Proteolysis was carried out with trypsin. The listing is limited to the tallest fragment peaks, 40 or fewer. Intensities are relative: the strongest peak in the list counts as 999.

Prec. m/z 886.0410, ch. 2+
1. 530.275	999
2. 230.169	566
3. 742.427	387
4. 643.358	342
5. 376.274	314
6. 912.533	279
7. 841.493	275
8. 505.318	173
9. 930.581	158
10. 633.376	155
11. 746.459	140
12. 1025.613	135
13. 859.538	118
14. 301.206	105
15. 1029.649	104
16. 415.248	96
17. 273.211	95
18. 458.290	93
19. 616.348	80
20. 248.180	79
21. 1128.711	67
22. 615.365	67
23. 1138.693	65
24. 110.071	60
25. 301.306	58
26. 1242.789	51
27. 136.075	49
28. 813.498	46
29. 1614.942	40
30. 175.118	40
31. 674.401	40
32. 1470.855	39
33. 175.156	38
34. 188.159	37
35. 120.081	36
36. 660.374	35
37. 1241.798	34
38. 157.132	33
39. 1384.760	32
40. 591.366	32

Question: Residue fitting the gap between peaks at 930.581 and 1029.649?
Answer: The spacing of 99.068 matches valine (V), whose residue mass is 99.068.

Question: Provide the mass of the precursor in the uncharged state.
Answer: Multiplying (m/z − 1.00728) by 2 gives a neutral mass of 1770.067 Da.

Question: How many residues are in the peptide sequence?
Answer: The peptide has 12 residues.

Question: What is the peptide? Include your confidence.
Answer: (tmt)-ANDIVVALLQEK(tmt) (confidence 99%)

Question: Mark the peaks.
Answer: 230.169 (intact tag), 273.211 (a1), 301.206 (b1), 376.274 (y1), 415.248 (b2), 505.318 (y2), 530.275 (b3), 615.365 (y3-H2O), 616.348 (y3-NH3), 633.376 (y3), 643.358 (b4), 742.427 (b5), 746.459 (y4), 813.498 (a6), 841.493 (b6), 859.538 (y5), 912.533 (b7), 930.581 (y6), 1025.613 (b8), 1029.649 (y7), 1128.711 (y8), 1138.693 (b9), 1241.798 (y9), 1470.855 (y11)

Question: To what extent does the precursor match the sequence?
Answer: Expected m/z 886.0401; deviation +1.0 ppm.